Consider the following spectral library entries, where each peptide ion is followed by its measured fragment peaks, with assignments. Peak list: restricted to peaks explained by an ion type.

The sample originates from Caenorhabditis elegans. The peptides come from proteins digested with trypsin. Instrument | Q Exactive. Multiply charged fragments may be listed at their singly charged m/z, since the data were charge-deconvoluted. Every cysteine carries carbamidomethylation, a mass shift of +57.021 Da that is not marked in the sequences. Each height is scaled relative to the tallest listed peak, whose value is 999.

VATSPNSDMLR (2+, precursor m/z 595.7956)
(143.12, 204) a2
(171.11, 290) b2
(175.12, 79) y1
(254.15, 82) b3-18
(341.18, 44) b4-18
(419.24, 71) y3
(460.21, 37) y8^2+
(621.30, 45) y5
(735.35, 112) y6
(832.39, 999) y7
(919.43, 251) y8
(1020.48, 184) y9
(1091.52, 45) y10
Posterior probability: 0.99